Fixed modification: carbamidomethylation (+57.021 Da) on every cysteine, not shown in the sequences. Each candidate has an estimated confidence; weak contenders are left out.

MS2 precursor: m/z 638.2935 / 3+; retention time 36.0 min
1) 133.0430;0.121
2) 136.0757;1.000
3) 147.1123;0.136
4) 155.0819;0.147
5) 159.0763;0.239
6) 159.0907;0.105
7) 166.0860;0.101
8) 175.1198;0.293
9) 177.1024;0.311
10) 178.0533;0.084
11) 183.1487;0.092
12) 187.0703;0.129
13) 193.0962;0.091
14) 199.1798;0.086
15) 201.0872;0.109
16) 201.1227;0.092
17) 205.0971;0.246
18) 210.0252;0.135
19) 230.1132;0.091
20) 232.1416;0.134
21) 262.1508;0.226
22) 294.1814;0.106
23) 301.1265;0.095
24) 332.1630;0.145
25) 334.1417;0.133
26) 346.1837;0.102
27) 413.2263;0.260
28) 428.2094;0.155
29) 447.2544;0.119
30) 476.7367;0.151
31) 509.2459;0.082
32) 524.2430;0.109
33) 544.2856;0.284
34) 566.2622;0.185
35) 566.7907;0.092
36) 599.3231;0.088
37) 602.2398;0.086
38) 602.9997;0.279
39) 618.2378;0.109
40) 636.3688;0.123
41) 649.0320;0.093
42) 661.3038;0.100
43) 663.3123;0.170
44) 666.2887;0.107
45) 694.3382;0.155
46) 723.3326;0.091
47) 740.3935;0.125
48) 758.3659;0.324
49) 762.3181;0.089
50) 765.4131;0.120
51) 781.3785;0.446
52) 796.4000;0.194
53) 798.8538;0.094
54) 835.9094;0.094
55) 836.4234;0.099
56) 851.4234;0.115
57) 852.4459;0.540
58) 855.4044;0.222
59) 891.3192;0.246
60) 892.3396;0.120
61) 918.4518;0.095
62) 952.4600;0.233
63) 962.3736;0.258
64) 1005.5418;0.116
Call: YHMDASGEAVSETLQFK, 0.99
Modified residues: none
Chemical formula: C83H125N21O29S
Precursor mass error: -4.5 ppm
From protein: SURP and G-patch domain-containing protein 2 (SUGP2, Q8IX01)
Protein positions: 22-38
Observed mass: 1911.859 Da
Order taken from the database: Y1-H2, M3-A5, S6-E8, T13-Q15
Labelled peaks:
imm. Y	136.0757
y_7	852.4459
b_9	962.3736
b_8	891.3192
y_1	147.1123
y_5	636.3688
y_6	765.4131
y_9-NH3	1005.5418
b_5	618.2378
y_2	294.1814
b_2	301.1265

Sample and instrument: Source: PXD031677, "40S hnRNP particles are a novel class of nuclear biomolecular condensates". The sample derives from Homo sapiens. Protein cleavage by trypsin.